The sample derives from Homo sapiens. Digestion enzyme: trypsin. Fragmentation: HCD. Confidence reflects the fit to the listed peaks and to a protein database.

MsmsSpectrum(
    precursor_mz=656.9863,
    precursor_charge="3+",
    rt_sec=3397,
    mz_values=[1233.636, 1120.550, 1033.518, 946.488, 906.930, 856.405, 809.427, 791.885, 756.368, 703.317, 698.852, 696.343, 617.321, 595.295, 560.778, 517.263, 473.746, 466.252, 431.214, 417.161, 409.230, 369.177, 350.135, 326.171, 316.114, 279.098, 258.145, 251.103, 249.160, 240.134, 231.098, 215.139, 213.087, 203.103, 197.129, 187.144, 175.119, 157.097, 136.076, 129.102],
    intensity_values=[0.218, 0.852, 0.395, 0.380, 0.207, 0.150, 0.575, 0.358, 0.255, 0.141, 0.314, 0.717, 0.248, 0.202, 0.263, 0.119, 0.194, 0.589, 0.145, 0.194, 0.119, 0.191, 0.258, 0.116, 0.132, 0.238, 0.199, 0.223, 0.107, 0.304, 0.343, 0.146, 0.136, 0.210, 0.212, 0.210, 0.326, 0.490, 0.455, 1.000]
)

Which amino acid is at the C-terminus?
Arginine, i.e. R.

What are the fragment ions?
m/z 175.119: y1 +R
m/z 409.230: y3 +PH
m/z 466.252: y4 +G
m/z 595.295: y5 +E
m/z 696.343: y6 +T
m/z 809.427: y7 +L
m/z 946.488: y8 +H
m/z 473.746: y8 2+
m/z 1033.518: y9 +S
m/z 517.263: y9 2+
m/z 1120.550: y10 +S
m/z 560.778: y10 2+
m/z 1233.636: y11 +L
m/z 617.321: y11 2+
m/z 698.852: y12 2+ +Y
m/z 756.368: y13 2+ +D
m/z 791.885: y14 2+ +A
m/z 856.405: y15 2+ +E
m/z 906.930: y16 2+ +T
m/z 157.097: b1 +[Carbamyl]-L
m/z 258.145: b2 +T
m/z 240.134: b2-H2O
m/z 369.177: b3-H2O
m/z 129.102: a1
m/z 187.144: int LT-CO
m/z 197.129: int LT-H2O
m/z 203.103: int TE-CO
m/z 213.087: int TE-H2O
m/z 215.139: int LT
m/z 231.098: int TE
m/z 251.103: int DY-CO
m/z 279.098: int DY
m/z 316.114: int EAD
m/z 350.135: int ADY
m/z 417.161: int TEAD
m/z 136.076: imm Y

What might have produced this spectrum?
[Carbamyl]-LTEADYLSSHLTEGPHR [very strong, 99%]

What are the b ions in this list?
b1 and b2.

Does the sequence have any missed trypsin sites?
None present.

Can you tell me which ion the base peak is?
m/z 129.102 corresponds to a1, i.e. the first residue (L), charge 1+, minus CO.

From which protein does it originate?
Tudor-interacting repair regulator protein (NUDT16L1, Q9BRJ7), residues 91 to 107.